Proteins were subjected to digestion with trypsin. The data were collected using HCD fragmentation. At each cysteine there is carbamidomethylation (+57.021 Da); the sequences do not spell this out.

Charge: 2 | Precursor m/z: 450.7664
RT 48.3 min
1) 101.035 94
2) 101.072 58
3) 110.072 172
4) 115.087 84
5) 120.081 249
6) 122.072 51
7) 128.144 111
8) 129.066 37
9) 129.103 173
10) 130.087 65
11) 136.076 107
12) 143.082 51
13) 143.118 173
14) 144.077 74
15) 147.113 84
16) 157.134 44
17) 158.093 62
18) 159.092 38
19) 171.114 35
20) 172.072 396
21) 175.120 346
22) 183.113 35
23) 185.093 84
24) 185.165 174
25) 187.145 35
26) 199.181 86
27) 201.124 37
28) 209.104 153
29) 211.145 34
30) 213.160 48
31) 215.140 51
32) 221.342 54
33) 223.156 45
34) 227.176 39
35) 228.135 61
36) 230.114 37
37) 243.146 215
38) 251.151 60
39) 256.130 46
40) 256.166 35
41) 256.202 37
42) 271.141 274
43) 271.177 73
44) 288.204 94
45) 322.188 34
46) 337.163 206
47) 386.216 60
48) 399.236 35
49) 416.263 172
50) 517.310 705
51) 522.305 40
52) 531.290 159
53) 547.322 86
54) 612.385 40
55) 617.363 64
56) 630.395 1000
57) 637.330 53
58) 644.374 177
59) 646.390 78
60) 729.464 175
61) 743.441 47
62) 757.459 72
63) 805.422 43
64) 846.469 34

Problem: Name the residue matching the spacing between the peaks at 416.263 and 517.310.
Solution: Observed 101.047, residue mass 101.048, matched to threonine (T).

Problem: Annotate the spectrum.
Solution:
* 175.120 = y1
* 288.204 = y2
* 416.263 = y3
* 517.310 = y4
* 630.395 = y5
* 729.464 = y6
* 101.035 = b1
* 172.072 = b2
* 271.141 = b3
* 158.093 = y1-NH3
* 271.177 = y2-NH3
* 399.236 = y3-NH3
* 612.385 = y5-H2O
* 144.077 = a2
* 243.146 = a3
* 143.118 = int AV-CO
* 171.114 = int AV
* 185.165 = int VI-CO
* 187.145 = int IT-CO
* 213.160 = int VI
* 215.140 = int IT
* 230.114 = int TQ
* 101.072 = imm(Q)

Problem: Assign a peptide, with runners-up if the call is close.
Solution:
#1 [Carbamyl]-GAVITQIR (confident, 99%)

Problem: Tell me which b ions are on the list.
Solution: b1, b2 and b3.

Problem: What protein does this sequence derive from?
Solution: Vigilin (HDLBP, Q00341), residues 1072 to 1079.

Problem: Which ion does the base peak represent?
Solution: The ion observed at m/z 630.395 is y5. It represents the last 5 residues (ITQIR), charge 1+.

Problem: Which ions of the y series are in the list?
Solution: y1, y2, y3, y4, y5 and y6.